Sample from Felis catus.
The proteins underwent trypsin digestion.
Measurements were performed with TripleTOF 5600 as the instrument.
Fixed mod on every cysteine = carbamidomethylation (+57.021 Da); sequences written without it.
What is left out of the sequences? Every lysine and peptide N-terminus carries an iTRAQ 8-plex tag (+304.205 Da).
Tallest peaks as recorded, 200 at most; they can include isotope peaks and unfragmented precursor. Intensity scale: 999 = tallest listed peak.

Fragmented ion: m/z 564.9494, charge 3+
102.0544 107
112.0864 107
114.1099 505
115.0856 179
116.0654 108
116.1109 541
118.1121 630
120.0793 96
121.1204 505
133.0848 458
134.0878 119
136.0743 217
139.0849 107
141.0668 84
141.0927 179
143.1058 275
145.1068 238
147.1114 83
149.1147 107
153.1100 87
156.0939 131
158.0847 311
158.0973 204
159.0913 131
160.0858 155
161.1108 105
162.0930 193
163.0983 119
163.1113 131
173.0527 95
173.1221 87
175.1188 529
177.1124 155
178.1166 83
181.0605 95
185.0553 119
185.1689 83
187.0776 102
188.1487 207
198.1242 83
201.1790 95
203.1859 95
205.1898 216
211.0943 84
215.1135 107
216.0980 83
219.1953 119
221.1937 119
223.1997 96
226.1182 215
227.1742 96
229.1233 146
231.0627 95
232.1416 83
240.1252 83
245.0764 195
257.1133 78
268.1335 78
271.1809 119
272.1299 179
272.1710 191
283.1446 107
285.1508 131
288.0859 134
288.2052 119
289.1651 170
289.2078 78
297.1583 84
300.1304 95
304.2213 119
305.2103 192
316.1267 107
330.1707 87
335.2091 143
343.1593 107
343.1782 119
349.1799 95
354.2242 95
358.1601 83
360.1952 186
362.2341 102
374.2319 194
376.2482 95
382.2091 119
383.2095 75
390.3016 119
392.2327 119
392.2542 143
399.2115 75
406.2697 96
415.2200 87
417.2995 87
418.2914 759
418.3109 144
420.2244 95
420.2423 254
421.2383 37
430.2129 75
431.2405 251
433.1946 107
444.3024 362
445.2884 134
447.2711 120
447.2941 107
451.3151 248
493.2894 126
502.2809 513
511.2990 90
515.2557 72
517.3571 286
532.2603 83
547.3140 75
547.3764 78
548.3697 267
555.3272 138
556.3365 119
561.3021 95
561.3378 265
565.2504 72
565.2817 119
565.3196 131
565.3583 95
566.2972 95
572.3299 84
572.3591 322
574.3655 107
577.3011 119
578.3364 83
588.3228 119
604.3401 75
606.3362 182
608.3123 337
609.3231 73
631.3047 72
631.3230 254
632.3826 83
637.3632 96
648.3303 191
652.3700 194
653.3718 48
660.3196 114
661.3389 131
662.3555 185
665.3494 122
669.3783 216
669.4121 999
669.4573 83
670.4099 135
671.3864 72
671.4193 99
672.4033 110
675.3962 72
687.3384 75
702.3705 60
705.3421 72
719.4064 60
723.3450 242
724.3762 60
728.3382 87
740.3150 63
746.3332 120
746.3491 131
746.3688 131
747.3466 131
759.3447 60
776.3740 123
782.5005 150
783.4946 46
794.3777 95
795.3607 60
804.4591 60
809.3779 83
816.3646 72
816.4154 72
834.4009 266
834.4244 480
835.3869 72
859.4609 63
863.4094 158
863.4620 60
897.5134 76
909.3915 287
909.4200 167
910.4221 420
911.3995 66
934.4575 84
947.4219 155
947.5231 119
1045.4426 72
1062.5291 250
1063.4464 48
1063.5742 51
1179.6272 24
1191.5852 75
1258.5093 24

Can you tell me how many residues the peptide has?
The peptide is 14 residues long.

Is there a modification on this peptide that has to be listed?
No, none to report.

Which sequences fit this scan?
  LEDGDIDEAAAGGR (0.99)

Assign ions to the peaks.
y1 +R (175.1188); y2 +G (232.1416); y3 +G (289.1651); y4 +A (360.1952); y5 +A (431.2405); y6 +A (502.2809); y7 +E (631.3230); y8 +D (746.3491); y9^2 +I (430.2129); b1 +L (418.2914); b3 +ED (662.3555); b4 +G (719.4064); b5 +D (834.4244); b6 +I (947.5231); b7 +D (1062.5291); b8 +E (1191.5852); y2-17 (215.1135); y3-17 (272.1299); y4-17 (343.1782); y8-18 (728.3382); y13-17 (1258.5093); b5-18 (816.4154); a1 (390.3016); DGD internal (288.0859); imm E (102.0544); imm R-17 (112.0864); reporter ion (114.1099); reporter ion (116.1109); reporter ion (118.1121); reporter ion (121.1204)